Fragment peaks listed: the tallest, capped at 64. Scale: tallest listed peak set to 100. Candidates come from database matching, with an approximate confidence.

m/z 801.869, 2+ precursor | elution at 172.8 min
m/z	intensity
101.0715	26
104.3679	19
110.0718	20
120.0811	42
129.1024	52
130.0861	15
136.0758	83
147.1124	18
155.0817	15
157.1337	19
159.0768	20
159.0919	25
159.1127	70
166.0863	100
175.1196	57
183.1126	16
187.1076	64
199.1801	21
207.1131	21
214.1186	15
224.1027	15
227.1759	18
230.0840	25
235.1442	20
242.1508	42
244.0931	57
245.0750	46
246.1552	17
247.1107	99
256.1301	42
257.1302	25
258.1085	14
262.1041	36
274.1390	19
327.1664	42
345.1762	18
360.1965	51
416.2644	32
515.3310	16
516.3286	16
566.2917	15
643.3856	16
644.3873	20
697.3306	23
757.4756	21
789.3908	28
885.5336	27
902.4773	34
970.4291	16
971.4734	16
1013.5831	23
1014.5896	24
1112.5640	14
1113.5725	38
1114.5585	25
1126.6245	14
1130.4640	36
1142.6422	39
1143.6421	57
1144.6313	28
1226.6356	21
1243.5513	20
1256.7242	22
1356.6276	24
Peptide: VM[Oxidation]LLC[Carbamidomethyl]TGDMGFGSAK - very strong, 99%
Modifications: oxidation on M2 and carbamidomethylation on C5
Formula: C67H111N17O22S3
Intensity explained: 23%
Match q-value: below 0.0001
Residues whose order the peaks leave open: V1-M2, T6-D8, G10-A14
Peak labels: imm(F) 120.0811; y1-18 129.1024; y1-17 130.0861; y1 147.1124; b2-64 183.1126; b2 247.1107; y4-17 345.1762; b3 360.1965; y6 566.2917; y7 697.3306; y10 970.4291; y11 1130.4640; y12 1243.5513; y13 1356.6276

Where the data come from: Organism of origin: Bordetella bronchiseptica. Sample details: material: cells; medium: Stainer-Scholte medium. Proteolytic enzyme: trypsin. Spectrometer: Q Exactive.